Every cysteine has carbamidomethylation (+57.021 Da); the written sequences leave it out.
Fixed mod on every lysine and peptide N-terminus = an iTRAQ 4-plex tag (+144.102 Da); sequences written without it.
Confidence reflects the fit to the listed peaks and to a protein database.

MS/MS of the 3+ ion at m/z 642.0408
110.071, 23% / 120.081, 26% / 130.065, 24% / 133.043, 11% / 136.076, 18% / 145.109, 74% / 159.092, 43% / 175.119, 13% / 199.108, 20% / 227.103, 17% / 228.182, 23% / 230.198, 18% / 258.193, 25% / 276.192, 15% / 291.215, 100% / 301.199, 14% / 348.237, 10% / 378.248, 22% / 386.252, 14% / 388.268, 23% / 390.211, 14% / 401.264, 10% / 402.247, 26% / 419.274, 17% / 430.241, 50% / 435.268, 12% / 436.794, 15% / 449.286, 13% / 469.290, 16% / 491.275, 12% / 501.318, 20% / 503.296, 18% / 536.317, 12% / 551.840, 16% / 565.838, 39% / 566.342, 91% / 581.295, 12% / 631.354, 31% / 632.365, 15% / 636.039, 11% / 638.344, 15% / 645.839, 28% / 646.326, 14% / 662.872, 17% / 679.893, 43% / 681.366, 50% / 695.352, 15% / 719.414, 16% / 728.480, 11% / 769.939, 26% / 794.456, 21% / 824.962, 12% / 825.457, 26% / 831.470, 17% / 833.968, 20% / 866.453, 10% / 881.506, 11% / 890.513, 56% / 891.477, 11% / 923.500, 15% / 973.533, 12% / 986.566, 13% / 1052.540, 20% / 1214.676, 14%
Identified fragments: 291.215 [y1 +K] | 419.274 [y2 +Q] | 566.342 [y3 +F] | 681.366 [y4 +D] | 794.456 [y5 +L] | 923.500 [y6 +E] | 1052.540 [y7 +E] | 662.872 [y8++ +K] | 719.414 [y9++ +L] | 769.939 [y10++ +T] | 833.968 [y11++ +Q] | 258.193 [b1 +L] | 386.252 [b2 +Q] | 436.794 [b5++ +TLK] | 501.318 [b6++ +E] | 565.838 [b7++ +E] | 679.893 [b9++ +LD] | 401.264 [y2-H2O] | 402.247 [y2-NH3] | 824.962 [y11-H2O++] | 825.457 [y11-NH3++] | 469.290 [b3-H2O] | 230.198 [a1] | 636.039 [parent-H2O+++] | 120.081 [F immonium] | 145.109 [cleaved tag]
Peptide call: LQTLKEELDFQK
Reliability: almost certain, 99%
Formula: C79[13C]9H146N19[15N]3O25; Calculated mass: 1923.1042 Da; Precursor mass error: -1.9 ppm; Share of listed intensity explained: 52%; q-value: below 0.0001; Protein: Prelamin-A/C (Lmna, P48678); Species: Mus musculus; Measured neutral mass: 1923.101 Da; Order not fixed by the main ion series: none

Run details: Organism: Mus musculus. Sample conditions: material: sperm; itraq mix: Cmtm4 knockout and wild type. Digestion enzyme: trypsin. Spectra from Q Exactive.